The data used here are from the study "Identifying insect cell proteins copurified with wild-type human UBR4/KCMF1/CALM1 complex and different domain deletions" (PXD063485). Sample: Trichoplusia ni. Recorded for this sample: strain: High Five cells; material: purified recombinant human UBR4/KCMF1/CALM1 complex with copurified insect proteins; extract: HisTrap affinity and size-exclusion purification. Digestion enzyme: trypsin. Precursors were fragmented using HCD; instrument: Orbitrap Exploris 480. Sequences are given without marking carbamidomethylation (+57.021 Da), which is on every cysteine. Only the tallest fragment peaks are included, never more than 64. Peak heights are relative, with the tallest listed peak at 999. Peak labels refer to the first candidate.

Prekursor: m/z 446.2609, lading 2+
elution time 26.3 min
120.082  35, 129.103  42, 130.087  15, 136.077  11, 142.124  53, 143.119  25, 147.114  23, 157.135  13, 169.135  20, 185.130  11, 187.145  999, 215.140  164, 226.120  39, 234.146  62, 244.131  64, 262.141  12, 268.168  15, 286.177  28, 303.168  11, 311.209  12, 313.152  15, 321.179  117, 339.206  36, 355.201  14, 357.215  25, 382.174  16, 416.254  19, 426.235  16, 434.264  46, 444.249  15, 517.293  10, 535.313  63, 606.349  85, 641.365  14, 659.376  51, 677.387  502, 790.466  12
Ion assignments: 129.103 (y1-H2O) | 130.087 (y1-NH3) | 147.114 (y1) | 157.135 (int(IA-CO)) | 185.130 (int(IA)) | 187.145 (a2) | 215.140 (b2) | 226.120 (int(AAT-H2O)) | 234.146 (y2) | 244.131 (int(AAT)) | 268.168 (b3-H2O) | 286.177 (b3) | 303.168 (y3-H2O) | 321.179 (y3) | 339.206 (b4-H2O) | 357.215 (b4) | 416.254 (y4-H2O) | 434.264 (y4) | 535.313 (y5) | 606.349 (y6) | 659.376 (y7-H2O) | 677.387 (y7) | 790.466 (y8)
ID: TIAATLSSK - 0.99
Elemental formula: C38H70N10O14; Theoretical neutral mass: 890.5073 Da; Mass error: -0.1 ppm; Backbone bonds with an ion: 8 of 8; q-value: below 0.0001; Organism: Trichoplusia ni; Order not fixed by the main ion series: none